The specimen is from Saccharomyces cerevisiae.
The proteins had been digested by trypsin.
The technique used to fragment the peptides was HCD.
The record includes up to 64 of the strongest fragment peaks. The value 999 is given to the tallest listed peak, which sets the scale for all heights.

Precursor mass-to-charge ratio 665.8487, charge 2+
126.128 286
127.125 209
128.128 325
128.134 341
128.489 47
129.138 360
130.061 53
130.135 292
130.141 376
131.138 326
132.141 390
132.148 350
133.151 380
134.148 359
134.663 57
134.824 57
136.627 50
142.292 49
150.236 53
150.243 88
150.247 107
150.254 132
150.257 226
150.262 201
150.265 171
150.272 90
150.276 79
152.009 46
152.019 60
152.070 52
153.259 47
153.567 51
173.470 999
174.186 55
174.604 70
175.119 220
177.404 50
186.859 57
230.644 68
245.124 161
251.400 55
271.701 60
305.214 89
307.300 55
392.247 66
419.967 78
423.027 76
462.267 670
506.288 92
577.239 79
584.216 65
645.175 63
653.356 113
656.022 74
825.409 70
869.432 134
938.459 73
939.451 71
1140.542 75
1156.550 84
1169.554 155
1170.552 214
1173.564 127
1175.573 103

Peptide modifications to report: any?
Yes, the peptide bears an iTRAQ 8-plex tag on the N-terminus.

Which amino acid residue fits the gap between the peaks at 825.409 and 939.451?
The two peaks differ by 114.042; this matches asparagine (N), residue mass 114.043.

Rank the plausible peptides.
[iTRAQ8plex]-SNFTDSLSR - 0.99

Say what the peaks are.
175.119 → y1
245.124 → y2-NH3
305.214 → whole tag
392.247 → b1
462.267 → y4
506.288 → b2
653.356 → b3
825.409 → y7
869.432 → b5
938.459 → b6-H2O
939.451 → y8